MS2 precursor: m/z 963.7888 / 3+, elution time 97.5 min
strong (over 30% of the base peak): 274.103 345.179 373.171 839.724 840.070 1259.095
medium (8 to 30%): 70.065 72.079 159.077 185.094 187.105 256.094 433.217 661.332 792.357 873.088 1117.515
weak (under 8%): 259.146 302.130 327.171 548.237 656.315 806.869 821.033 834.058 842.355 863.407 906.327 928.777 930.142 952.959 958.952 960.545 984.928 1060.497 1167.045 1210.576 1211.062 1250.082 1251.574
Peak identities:
- y4, 433.217
- y5, 548.237
- y6, 661.332
- y7, 792.357
- y18 2+, 1060.497
- y19 2+, 1117.515
- y20 2+, 1167.045
- y21 2+, 1210.576
- y22 2+, 1259.095
- b2, 159.077
- b3, 274.103
- b4, 373.171
- b7, 656.315
- y22-H2O 2+, 1250.082
- b3-H2O, 256.094
- a4, 345.179
- internal PS, 185.094
- imm P, 70.065
- imm V, 72.079
Possible peptides:
1. ASDVPSVNTDADRPEWMLLMLDSNGR, probability 0.90
Molecular formula: C121H193N35O43S2 | Theoretical neutral mass: 2888.3433 Da | Share of listed intensity explained: 66% | Cleavages seen: 11 of 25 | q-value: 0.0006 | Organism: Haloferax mediterranei | Neutral mass: 2888.345 Da | Residues the ladder does not order: A1-S2, T9-L19, S23-R26

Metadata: The analysed material came from Haloferax mediterranei ATCC 33500. The study characterises the membrane proteome of the haloarchaeon Haloferax mediterranei grown anaerobically with nitrate (denitrifying conditions). Membranes were solubilised with Triton X-100 into micelles, which were enriched for denitrification enzymes by two anion-exchange chromatography steps, and the crude extract and eluates were analysed by LC-MS/MS. Conditions of this sample: strain: R-4 (ATCC 33500); material: membrane fraction (detergent micelles); genotype: wild type; treatment: anaerobic with 50 mM nitrate (denitrifying); time: 6 days anaerobic incubation; medium: 20% salt water with 0.5% yeast extract; extract: Triton X-100 solubilised membrane proteins; method: reversed-phase peptide LC, positive ESI QTOF, Auto MS/MS. Proteolysis was carried out with trypsin. Fragmentation type: CID.